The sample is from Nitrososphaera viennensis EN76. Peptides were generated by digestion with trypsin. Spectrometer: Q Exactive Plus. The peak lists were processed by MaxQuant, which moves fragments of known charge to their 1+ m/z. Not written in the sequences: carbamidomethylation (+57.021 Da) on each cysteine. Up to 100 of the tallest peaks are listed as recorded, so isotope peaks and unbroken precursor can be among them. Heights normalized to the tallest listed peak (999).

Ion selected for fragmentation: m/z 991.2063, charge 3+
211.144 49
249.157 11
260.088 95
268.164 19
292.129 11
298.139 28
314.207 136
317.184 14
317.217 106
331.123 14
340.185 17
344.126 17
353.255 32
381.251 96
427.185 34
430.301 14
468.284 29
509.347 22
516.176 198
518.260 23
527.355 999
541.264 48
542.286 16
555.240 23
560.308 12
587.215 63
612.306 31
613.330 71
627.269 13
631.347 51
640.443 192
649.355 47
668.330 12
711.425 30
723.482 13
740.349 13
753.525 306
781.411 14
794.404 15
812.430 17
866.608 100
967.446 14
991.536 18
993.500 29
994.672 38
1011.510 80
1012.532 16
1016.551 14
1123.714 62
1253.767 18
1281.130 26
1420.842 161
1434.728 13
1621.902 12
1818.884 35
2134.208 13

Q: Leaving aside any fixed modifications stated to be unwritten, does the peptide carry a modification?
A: No, nothing to report.

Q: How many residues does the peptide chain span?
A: Peptide length = 27 residues.

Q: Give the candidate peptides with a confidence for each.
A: SLLYTAYQAPIENSPAEEQIIIPLGIK
Match probability: 99%

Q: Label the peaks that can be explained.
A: 211.144 int(PI), 268.164 int(PLG), 292.129 int(YQ), 298.139 int(PAE), 314.207 b3, 317.217 y3, 331.123 int(ENS), 340.185 int(PIE), 381.251 int(IPLG), 427.185 int(PAEE), 430.301 y4, 527.355 y5, 541.264 int(PIENS), 555.240 int(PAEEQ), 560.308 b5-H2O, 631.347 b6-H2O, 640.443 y6, 649.355 b6, 753.525 y7, 794.404 b7-H2O, 812.430 b7, 866.608 y8, 993.500 b9-H2O, 994.672 y9, 1011.510 b9, 1016.551 y19^2, 1123.714 y10, 1420.842 y13, 1621.902 y15

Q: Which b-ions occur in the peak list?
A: b3, b6, b7 and b9.

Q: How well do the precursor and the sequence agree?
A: Theory gives m/z 991.2057; the error is then +0.6 ppm.